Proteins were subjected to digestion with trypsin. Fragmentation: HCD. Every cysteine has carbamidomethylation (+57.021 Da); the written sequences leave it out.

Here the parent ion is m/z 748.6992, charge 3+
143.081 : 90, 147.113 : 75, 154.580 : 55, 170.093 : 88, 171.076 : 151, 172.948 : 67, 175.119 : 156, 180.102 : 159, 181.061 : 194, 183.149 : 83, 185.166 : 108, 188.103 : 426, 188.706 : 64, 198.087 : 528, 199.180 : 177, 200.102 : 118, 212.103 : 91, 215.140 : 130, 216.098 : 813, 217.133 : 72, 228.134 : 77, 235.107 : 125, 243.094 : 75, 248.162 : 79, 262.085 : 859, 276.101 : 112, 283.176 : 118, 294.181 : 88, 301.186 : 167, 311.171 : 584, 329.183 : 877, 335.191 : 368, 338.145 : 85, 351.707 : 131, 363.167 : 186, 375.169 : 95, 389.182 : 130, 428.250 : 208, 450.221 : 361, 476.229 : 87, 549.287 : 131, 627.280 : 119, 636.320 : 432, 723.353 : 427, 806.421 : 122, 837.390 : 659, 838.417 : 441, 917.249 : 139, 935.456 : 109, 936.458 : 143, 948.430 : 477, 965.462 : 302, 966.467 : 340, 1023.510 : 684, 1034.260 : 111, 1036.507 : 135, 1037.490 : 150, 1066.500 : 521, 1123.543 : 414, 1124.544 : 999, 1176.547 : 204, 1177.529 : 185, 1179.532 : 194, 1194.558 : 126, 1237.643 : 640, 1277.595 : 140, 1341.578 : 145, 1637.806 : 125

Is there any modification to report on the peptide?
Yes: oxidation on M9.

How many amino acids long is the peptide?
Residue count: 20.

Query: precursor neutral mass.
That works out to 2243.076 Da: (m/z − 1.00728) × 3.

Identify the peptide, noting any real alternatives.
NTLVYAQLM(ox)QTQNSSVDSTK, probability 0.99

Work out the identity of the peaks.
147.113 y1; 188.103 a2; 198.087 b2-H2O; 200.102 int. AQ; 215.140 int. TL; 216.098 b2; 235.107 int. YA; 248.162 y2; 276.101 int. M(ox)Q; 301.186 a3; 311.171 b3-H2O; 329.183 b3; 335.191 y3; 363.167 int. YAQ; 428.250 b4; 450.221 y4; 549.287 y5; 636.320 y6; 723.353 y7; 837.390 y8; 948.430 y9-NH3; 965.462 y9; 966.467 y9 iso1; 1066.500 y10; 1176.547 y11-H2O; 1177.529 y11-NH3; 1194.558 y11; 1277.595 y12-CH4SO

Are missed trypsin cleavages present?
No missed cleavages.

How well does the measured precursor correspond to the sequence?
The mass error is +0.8 ppm, as the calculated m/z is 748.6986.

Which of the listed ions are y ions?
y1, y2, y3, y4, y5, y6, y7, y8, y9, y10 and y11.

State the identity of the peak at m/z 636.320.
m/z 636.320 is labelled y6, which refers to the last 6 residues (SVDSTK), charge 1+.